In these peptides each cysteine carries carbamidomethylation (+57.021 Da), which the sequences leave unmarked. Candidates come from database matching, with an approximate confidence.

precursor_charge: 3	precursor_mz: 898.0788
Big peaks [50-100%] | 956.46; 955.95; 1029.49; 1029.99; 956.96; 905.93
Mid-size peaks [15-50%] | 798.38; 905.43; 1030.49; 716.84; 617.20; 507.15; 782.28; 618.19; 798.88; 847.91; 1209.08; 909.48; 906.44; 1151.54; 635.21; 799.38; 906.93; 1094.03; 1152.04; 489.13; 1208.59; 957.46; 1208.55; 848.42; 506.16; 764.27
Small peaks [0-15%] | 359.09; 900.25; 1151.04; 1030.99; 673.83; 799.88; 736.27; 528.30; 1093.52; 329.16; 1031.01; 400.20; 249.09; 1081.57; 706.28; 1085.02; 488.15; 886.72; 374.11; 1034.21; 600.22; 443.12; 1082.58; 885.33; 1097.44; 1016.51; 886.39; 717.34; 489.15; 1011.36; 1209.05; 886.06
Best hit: EFDDQFTDVYSTYTAYAFKAPGR (0.99)
Modifications: none
Intensity explained: 47%
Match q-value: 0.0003
Protein match: Ubiquinol-cytochrome-c reductase complex core protein 2, mitochondrial (P43265)
Residues: 293-315
Ions assigned:
249.09 a2
329.16 y3
374.11 b3-H2O
400.20 y4
489.13 b4-H2O
507.15 b4
528.30 y5
617.20 b5-H2O
635.21 b5
673.83 y12(2+)
716.84 y13(2+)
764.27 b6-H2O
782.28 b6
798.38 y14(2+)
847.91 y15(2+) or b14-H2O(2+)
905.93 y16(2+)
909.48 y8
956.46 y17(2+)
1029.49 y18(2+)
1081.57 y10
1082.58 y10 13C
1094.03 y19(2+)
1097.44 b9
1151.54 y20(2+)
1208.59 y21(2+)

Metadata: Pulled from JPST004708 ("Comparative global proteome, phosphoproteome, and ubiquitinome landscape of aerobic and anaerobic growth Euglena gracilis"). The sample was obtained from Euglena gracilis. Euglena gracilis cells were grown aerobically in nitrogen-free medium and then shifted to sealed, dark, non-shaken anaerobic incubation for 2 days, to study metabolic adaptation to anoxia. Global proteome, phosphoproteome and ubiquitome were profiled with three biological replicates per condition; these runs are the ubiquitinome (K-GG enriched) set. Proteins were subjected to digestion with trypsin. Fragment masses are of low resolution, good to about 0.5 m/z.